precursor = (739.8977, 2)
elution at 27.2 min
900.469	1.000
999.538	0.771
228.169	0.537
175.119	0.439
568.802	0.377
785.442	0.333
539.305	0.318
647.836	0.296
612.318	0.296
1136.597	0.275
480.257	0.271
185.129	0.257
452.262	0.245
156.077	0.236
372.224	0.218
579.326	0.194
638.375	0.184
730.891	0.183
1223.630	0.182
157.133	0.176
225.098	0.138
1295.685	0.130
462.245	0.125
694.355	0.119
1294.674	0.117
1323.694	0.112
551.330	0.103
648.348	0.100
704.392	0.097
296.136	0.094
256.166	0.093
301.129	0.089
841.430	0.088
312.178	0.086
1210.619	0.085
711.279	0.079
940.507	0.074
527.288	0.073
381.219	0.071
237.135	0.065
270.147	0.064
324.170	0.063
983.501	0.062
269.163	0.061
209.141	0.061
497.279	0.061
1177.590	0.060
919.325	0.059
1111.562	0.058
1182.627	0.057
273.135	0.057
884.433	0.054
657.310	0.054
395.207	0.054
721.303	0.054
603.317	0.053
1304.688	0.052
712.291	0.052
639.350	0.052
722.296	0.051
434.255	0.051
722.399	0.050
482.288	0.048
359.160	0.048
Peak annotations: 157.133: a2 | 175.119: y1 | 185.129: b2 | 209.141: internal HV-CO | 225.098: internal SH | 228.169: a3 | 237.135: internal HV | 256.166: b3 | 296.136: internal ASH | 312.178: y2 | 324.170: internal SHV | 395.207: internal ASHV | 452.262: a5 | 462.245: b5-H2O | 480.257: b5 | 482.288: y4 | 539.305: y5 | 551.330: a6 | 568.802: y10 2+ | 579.326: b6 | 603.317: y11-H2O 2+ | 612.318: y11 2+ | 638.375: y6 | 647.836: y12 2+ | 694.355: b7 | 730.891: parent-H2O 2+ | 785.442: y7 | 900.469: y8 | 999.538: y9 | 1136.597: y10 | 1223.630: y11 | 1294.674: y12 | 1295.685: y12 isotope | 1304.688: b13
Likeliest peptide: ALASHVDFVGGLHR 0.99
Modifications: none
Chemical formula: C66H103N21O18
Precursor mass error: +1.3 ppm
Intensity explained: 77%
Cleavages seen: 11 of 13
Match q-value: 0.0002
Precursor neutral mass: 1477.781 Da
Order taken from the database: A1-L2, G11-L12

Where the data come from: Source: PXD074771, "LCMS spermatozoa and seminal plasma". The biological material was derived from Equus caballus. Paired proteomic comparison of seminal plasma and spermatozoa fractions obtained from the same ejaculates of adult stallions. The aim is to compare abundance-based functional specialization between the two semen compartments. Experimental condition: material: seminal plasma. The protein sample was treated with trypsin for digestion. The mass spectrometer used was Q Exactive HF, with HCD as the fragmentation method.